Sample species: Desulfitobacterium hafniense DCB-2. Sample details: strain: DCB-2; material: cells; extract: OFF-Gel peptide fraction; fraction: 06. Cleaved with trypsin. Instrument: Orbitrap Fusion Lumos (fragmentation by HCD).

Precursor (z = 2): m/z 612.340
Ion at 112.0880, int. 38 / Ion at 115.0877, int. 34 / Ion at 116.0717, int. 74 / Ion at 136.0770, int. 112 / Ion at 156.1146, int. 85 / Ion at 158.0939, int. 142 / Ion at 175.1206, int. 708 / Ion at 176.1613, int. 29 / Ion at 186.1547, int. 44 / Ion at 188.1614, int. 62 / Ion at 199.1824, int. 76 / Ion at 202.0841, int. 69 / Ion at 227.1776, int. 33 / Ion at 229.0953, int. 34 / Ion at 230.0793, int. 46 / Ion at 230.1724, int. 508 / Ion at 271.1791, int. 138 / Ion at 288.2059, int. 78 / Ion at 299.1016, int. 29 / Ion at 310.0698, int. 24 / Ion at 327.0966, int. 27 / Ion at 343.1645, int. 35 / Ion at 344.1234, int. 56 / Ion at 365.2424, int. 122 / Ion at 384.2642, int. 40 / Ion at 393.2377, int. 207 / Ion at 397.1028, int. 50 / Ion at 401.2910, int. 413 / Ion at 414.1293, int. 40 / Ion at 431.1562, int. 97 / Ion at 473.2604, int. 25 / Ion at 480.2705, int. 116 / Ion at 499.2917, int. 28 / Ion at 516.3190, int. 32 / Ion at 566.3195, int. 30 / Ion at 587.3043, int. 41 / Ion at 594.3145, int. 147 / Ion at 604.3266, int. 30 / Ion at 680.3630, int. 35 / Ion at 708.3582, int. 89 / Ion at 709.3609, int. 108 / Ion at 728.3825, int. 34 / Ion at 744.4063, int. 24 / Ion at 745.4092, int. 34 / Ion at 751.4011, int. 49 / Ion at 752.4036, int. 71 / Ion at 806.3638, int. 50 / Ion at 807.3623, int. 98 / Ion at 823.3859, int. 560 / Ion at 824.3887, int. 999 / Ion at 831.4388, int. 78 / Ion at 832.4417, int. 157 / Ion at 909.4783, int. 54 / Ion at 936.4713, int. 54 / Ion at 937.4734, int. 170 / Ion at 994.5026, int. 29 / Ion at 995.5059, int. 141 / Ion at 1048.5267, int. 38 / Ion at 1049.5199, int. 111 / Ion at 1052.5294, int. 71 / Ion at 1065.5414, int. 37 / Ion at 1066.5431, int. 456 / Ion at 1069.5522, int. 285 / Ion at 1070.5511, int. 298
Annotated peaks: 175.12 y1 | 288.21 y2 | 401.29 y3 | 516.32 y4 | 744.41 y6 | 831.44 y7 | 393.24 b1 | 480.27 b2 | 594.31 b3 | 708.36 b4 | 823.39 b5 | 936.47 b6 | 158.09 y1-NH3 | 271.18 y2-NH3 | 384.26 y3-NH3 | 499.29 y4-NH3 | 806.36 b5-NH3 | 365.24 a1 | 566.32 a3 | 680.36 a4 | 343.16 int NDL | 344.12 int NND | 431.16 int SNND | 112.09 imm R-NH3 | 136.08 imm Y | 230.17 whole tag
Best candidate: (tmt)-YSNNDLLR [firm, 99%]
Theoretical neutral mass: 1222.6509 Da; Intensity explained: 49%; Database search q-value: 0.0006; Protein: Transcriptional regulator, MerR family (Dhaf_4233, B8FUH0); Residues: 45-52; Taxon: Desulfitobacterium hafniense; Observed mass: 1222.665 Da; Stretches of unproven order: none